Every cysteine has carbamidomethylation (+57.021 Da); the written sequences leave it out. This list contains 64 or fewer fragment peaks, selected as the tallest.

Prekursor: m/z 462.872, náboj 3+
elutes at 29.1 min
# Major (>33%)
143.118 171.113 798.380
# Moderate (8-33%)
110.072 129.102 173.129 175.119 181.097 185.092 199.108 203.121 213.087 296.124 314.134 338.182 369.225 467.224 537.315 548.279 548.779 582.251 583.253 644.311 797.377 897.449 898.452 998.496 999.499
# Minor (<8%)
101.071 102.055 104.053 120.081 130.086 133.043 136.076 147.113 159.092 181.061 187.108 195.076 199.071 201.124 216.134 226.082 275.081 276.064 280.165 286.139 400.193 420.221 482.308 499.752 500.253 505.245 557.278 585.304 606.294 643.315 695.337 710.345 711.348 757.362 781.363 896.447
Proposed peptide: ENPDTWSHSTGR
Estimated probability: 0.75
Not ruled out: none of these 0.25
Assigned peaks: 175.12: y1, 420.22: y4, 557.28: y5, 644.31: y6, 226.08: b2-18, 102.06: a1, 110.07: immonium H, 159.09: immonium W

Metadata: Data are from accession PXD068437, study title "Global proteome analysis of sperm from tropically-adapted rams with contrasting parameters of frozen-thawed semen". The material is from Ovis aries. Label-free shotgun proteomics of sperm from tropically adapted hair rams classified as high or low semen freezability based on the loss of post-thaw motility. Each ram contributed two pooled sperm samples, from odd- and even-numbered collection days, each run in technical duplicate. The aim was to find proteins linked to sperm cryotolerance. Conditions of this sample: strain: hair sheep. Digestion of the proteins employed trypsin. The instrument in this experiment was Q Exactive Plus.